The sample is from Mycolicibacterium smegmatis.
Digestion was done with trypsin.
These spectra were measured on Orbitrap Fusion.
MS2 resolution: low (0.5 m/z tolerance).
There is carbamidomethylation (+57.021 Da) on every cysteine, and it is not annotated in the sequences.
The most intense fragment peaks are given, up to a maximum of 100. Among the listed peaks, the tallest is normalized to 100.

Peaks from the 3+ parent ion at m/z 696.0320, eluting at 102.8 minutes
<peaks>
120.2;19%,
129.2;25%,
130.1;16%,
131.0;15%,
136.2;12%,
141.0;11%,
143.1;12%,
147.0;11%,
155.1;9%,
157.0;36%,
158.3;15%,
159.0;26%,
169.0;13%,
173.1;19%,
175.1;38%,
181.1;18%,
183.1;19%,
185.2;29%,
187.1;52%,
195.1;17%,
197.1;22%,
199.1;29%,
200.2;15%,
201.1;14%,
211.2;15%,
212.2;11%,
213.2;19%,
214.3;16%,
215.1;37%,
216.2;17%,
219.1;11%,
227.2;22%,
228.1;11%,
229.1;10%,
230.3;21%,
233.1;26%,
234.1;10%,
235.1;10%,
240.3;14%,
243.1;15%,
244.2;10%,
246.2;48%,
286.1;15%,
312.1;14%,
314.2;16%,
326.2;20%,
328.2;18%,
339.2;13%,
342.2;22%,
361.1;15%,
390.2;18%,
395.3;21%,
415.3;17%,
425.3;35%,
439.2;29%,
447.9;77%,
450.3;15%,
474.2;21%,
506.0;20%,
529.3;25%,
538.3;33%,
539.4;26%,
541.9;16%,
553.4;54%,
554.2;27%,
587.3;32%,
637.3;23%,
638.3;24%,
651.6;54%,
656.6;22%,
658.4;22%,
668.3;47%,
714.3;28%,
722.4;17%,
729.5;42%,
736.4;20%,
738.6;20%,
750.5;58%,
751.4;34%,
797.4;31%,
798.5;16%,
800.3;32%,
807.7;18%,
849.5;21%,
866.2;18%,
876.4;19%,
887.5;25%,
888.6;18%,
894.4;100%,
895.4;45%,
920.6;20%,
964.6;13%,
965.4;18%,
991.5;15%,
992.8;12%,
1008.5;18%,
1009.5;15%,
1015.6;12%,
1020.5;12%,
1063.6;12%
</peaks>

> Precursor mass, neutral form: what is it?
2085.074 Da, the result of (m/z minus 1.00728) times 3.

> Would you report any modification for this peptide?
No modification to report.

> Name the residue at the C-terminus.
Arginine, R.

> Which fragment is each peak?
{"175.1": "y1+", "390.2": "y3+", "553.4": "y4+", "668.3": "y5+", "797.4": "y6+", "894.4": "y7+", "447.9": "y7++", "1008.5": "y8+", "211.2": "b2+", "439.2": "b4+", "538.3": "b5+", "750.5": "b7+", "849.5": "b8+", "920.6": "b9+", "157.0": "y1-H2O+", "876.4": "y7-H2O+", "183.1": "a2+", "136.2": "immonium Y", "751.4": "b7+ isotope", "798.5": "y6+ isotope", "895.4": "y7+ isotope"}

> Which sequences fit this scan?
LPLDVLVVASANPEDYTNR
Estimated probability: 99%

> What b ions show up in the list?
b2, b4, b5, b7, b8 and b9.

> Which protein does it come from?
Magnesium chelatase (MSMEG_5512, A0R3L1), residues 217 to 235 (not unique: other genes encoding it, 1).

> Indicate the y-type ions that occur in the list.
y1, y3, y4, y5, y6, y7 and y8.

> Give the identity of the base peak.
The m/z 894.4 peak is y7+, meaning the last 7 residues (PEDYTNR), charge 1+.